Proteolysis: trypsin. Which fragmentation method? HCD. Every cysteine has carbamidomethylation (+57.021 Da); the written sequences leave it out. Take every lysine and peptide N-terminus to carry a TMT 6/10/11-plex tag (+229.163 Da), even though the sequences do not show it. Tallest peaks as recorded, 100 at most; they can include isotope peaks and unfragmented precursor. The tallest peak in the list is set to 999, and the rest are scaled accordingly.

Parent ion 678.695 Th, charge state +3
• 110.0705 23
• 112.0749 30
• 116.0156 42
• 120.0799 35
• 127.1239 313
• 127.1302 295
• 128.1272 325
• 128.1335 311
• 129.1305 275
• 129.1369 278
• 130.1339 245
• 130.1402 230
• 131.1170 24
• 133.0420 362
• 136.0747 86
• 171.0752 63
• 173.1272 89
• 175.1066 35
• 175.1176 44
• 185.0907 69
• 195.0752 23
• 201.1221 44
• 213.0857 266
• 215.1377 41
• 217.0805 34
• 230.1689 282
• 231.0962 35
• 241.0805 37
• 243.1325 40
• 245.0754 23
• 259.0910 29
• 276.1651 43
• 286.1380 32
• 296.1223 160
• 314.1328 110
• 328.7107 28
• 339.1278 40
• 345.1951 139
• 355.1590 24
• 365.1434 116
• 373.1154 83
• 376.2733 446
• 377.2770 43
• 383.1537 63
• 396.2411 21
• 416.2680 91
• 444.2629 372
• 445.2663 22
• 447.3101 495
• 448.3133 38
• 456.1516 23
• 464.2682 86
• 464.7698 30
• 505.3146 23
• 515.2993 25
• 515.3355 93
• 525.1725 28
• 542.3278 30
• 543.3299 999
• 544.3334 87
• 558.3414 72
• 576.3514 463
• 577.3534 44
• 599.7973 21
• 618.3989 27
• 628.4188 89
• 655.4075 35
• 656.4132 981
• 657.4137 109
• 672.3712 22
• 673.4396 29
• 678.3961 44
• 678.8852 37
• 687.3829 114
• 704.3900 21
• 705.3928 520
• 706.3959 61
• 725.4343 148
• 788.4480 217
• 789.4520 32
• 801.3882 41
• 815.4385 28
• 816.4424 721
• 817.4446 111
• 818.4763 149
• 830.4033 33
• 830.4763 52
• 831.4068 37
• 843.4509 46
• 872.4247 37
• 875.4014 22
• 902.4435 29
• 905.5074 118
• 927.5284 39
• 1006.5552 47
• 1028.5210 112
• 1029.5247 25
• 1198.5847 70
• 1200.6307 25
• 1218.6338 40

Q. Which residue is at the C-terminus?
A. Lysine (K).

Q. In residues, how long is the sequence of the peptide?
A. It has 14 residues.

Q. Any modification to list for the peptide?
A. The answer is no.

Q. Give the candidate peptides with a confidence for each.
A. DVVICPDTSLEEAK, very strong, 99%

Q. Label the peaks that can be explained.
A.
y1: 376.2733
y2: 447.3101
y3: 576.3514
y4: 705.3928
y5: 818.4763
y6: 905.5074
y7: 1006.5552
y9: 1218.6338
b1: 345.1951
b2: 444.2629
b3: 543.3299
b4: 656.4132
b5: 816.4424
b7: 1028.5210
y3-H2O: 558.3414
y4-H2O: 687.3829
y9-H2O: 1200.6307
b9-H2O: 1198.5847
a2: 416.2680
a3: 515.3355
a4: 628.4188
a5: 788.4480
internal SL-CO: 173.1272
internal PD-CO: 185.0907
internal SL: 201.1221
internal PD: 213.0857
internal LE-CO: 215.1377
internal DT: 217.0805
internal EE-CO: 231.0962
internal EE-H2O: 241.0805
internal LE: 243.1325
internal EE: 259.0910
internal PDT-H2O: 296.1223
internal PDT: 314.1328
internal CPD: 373.1154
immonium C(cam): 133.0420
tag ion: 230.1689
reporter: 127.1239
reporter: 127.1302
reporter: 128.1272
reporter: 128.1335
reporter: 129.1305
reporter: 129.1369
reporter: 130.1339
reporter: 130.1402
y1+i: 377.2770
b2+i: 445.2663
y2+i: 448.3133
b3+i: 544.3334
y3+i: 577.3534
b4+i: 657.4137
y4+i: 706.3959
a5+i: 789.4520
b5+i: 817.4446
b7+i: 1029.5247

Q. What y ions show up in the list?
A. y1, y2, y3, y4, y5, y6, y7 and y9.

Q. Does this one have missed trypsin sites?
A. Zero.

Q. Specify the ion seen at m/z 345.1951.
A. You are looking at b1 at m/z 345.1951, which corresponds to the first residue (D), charge 1+.